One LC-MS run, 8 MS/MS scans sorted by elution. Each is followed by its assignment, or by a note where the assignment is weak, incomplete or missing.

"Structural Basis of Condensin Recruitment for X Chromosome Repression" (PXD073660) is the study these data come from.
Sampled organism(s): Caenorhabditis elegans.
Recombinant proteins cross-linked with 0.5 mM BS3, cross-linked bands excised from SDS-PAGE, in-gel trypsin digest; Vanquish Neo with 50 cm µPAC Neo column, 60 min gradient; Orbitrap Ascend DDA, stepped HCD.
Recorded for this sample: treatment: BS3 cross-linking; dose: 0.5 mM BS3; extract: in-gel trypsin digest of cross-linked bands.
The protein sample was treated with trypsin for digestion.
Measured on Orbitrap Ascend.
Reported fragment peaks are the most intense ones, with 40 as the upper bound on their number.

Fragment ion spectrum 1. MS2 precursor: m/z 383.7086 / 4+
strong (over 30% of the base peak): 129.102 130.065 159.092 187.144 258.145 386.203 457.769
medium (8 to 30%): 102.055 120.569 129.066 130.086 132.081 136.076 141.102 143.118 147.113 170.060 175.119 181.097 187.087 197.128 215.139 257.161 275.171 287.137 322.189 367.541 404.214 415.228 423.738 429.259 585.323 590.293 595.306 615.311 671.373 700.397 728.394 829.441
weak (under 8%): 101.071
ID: TIKK[Carbamidomethyl]DEGIWEQK [very low, 35%]; or TIK[Carbamidomethyl]KDEGIWEQK [very low, 15%]; or TIKKD[Carbamidomethyl]EGIWEQK [very low, 15%]; or TIKKDE[Carbamidomethyl]GIWEQK [very low, 5%]
Localization is not certain.
Peak labels (first sequence): 101.071 -> immonium Q, 102.055 -> immonium E, 129.102 -> y1-H2O, 130.086 -> y1-NH3, 147.113 -> y1, 159.092 -> immonium W, 187.144 -> a2, 197.128 -> b2-H2O, 215.139 -> b2, 257.161 -> y2-H2O, 258.145 -> b6^3, 275.171 -> y2, 287.137 -> y4-NH3^2, 322.189 -> b5^2, 386.203 -> y3-H2O, 404.214 -> y3, 415.228 -> b7^2, 590.293 -> y4, 829.441 -> b7

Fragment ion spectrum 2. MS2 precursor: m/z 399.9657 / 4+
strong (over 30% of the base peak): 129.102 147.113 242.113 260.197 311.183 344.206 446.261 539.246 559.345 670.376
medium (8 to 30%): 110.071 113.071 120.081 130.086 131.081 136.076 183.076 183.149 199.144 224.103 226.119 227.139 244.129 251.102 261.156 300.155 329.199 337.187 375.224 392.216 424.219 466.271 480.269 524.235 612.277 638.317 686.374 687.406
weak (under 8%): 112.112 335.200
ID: [Delta:H(2)C(2)]-LSQEHKPLVDYNK [fairly high, 85%]
Peak labels: 110.071 -> immonium H, 112.112 -> a1, 129.102 -> y1-H2O, 130.086 -> y1-NH3, 131.081 -> y2^2, 136.076 -> immonium Y, 147.113 -> y1, 199.144 -> a2, 227.139 -> b2, 244.129 -> y2-NH3, 261.156 -> y2, 337.187 -> b3-H2O, 424.219 -> y3, 480.269 -> b8^2, 539.246 -> y4, 638.317 -> y5

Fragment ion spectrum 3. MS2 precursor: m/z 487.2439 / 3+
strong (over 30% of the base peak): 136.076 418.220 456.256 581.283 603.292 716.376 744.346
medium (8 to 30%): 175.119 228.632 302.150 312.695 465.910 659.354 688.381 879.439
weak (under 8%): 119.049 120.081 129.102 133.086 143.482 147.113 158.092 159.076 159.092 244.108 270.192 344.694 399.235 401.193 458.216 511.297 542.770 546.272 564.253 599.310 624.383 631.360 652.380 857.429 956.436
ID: RLE[Carbamidomethyl]M[Oxidation]IYYGWR [medium, 75%]; or [Carbamidomethyl]-RLEM[Oxidation]IYYGWR [very low, 15%]
Localization is not certain.
Peak labels (first sequence): 136.076 -> immonium Y, 158.092 -> y1-NH3, 159.092 -> immonium W, 175.119 -> y1, 228.632 -> b3^2, 244.108 -> GW internal, 270.192 -> b2, 302.150 -> b4^2, 401.193 -> y3-NH3, 418.220 -> y3, 456.256 -> b3, 465.910 -> precursor-CH4SO^3, 564.253 -> y4-NH3, 581.283 -> y4, 603.292 -> b4, 652.380 -> b5-CH4SO, 688.381 -> a5, 716.376 -> b5, 744.346 -> y5, 857.429 -> y6, 879.439 -> b6

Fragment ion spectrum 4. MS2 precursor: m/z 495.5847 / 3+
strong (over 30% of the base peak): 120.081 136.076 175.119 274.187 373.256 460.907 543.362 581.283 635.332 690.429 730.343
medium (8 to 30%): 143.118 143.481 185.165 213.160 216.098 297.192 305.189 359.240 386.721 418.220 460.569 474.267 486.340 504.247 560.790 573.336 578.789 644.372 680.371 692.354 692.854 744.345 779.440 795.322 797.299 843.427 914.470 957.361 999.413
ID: TNINNSEFGIVVR, carrying a sodium ion in place of a proton (+21.982 Da) at an undetermined site [fairly high, 90%]
Peak labels: 120.081 -> immonium F, 175.119 -> y1, 185.165 -> IV-CO internal, 213.160 -> IV internal, 216.098 -> b2, 274.187 -> y2, 373.256 -> y3, 486.340 -> y4, 543.362 -> y5, 578.789 -> y10^2, 635.332 -> y11^2, 690.429 -> y6, 692.354 -> y12^2, 692.854 -> y12^2 M+1, 795.322 -> b7, 999.413 -> b9

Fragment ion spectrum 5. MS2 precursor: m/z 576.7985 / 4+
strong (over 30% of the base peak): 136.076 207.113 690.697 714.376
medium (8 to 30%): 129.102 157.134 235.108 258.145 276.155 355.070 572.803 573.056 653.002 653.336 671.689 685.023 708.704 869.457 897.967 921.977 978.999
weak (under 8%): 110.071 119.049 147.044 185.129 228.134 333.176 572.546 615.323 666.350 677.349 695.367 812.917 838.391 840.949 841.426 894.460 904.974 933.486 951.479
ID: YALNYQRPPLHID[Carbamidomethyl]KFDEK [very low, 25%]; or YALNYQRPPLHIDK[Carbamidomethyl]FDEK [very low, 10%]
Localization is not certain.
Peak labels (first sequence): 110.071 -> immonium H, 129.102 -> y1-H2O, 136.076 -> immonium Y, 157.134 -> AL-CO internal, 185.129 -> AL internal, 207.113 -> a2, 228.134 -> LN internal, 235.108 -> b2, 258.145 -> y2-H2O, 276.155 -> y2, 572.546 -> precursor-NH3^4, 653.002 -> y15^3, 653.336 -> y15^3 M+1, 666.350 -> y5, 690.697 -> y16^3, 714.376 -> y17^3, 838.391 -> y6, 921.977 -> y14^2, 951.479 -> y7, 978.999 -> y15^2

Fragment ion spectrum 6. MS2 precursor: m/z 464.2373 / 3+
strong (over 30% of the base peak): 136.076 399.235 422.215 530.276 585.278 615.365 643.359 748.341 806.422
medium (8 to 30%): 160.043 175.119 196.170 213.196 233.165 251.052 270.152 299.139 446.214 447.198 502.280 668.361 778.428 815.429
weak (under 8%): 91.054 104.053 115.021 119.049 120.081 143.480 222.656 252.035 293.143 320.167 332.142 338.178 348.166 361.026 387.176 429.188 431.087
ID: RLEMIYYGW[Trp->Kynurenin]R [fairly high, 90%]
Peak labels: 104.053 -> immonium M, 136.076 -> immonium Y, 175.119 -> y1, 293.143 -> y4^2, 348.166 -> y2-NH3, 399.235 -> b3, 422.215 -> y3, 502.280 -> a4, 530.276 -> b4, 585.278 -> y4, 615.365 -> a5, 643.359 -> b5, 748.341 -> y5, 778.428 -> a6, 806.422 -> b6

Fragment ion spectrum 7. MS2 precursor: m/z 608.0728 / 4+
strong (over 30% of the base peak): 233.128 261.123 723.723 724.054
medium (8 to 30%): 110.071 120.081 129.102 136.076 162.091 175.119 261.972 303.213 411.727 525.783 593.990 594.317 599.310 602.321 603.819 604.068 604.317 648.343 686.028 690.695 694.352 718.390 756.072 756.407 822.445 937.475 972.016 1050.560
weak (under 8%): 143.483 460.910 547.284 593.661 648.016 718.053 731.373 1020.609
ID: [Delta:H(2)C(2)]-YALNYQRPPLHIDKFDEKR [medium, 80%]
Peak labels: 110.071 -> immonium H, 120.081 -> immonium F, 136.076 -> immonium Y, 162.091 -> a1, 175.119 -> y1, 233.128 -> a2, 261.123 -> b2, 303.213 -> y2, 411.727 -> y6^2, 525.783 -> y8^2, 547.284 -> y4, 593.661 -> y14^3, 593.990 -> y14^3 M+1, 594.317 -> y9^2, 603.819 -> precursor-NH3^4, 604.068 -> precursor-NH3^4 M+1, 604.317 -> precursor-NH3^4 M+2, 648.016 -> y15^3, 686.028 -> y16^3, 694.352 -> y5, 723.723 -> y17^3, 724.054 -> y17^3 M+1, 822.445 -> y6, 937.475 -> y7, 1050.560 -> y8

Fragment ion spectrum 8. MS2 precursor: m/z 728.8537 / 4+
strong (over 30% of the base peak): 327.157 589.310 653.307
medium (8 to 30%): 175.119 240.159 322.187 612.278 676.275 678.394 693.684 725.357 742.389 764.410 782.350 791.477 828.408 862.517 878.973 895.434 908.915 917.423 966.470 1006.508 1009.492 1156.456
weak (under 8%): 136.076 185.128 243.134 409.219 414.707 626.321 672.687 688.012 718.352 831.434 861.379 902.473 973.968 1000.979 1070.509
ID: TNGIM[Dioxidation]TGGYNDPGNKPALIALEPM[Oxidation]YAR [very low, 30%]
Peak labels: 136.076 -> immonium Y, 175.119 -> y1, 185.128 -> AL internal, 243.134 -> LE internal, 327.157 -> y5^2, 409.219 -> y3, 589.310 -> y5-CH4SO, 653.307 -> y5, 718.352 -> y6-CH4SO, 782.350 -> y6, 831.434 -> y7-CH4SO, 878.973 -> y16^2, 895.434 -> y7, 902.473 -> y8-CH4SO, 908.915 -> b18-NH3^2, 917.423 -> b18^2, 966.470 -> y8, 973.968 -> b19^2, 1000.979 -> b20-NH3^2, 1009.492 -> b20^2, 1156.456 -> b11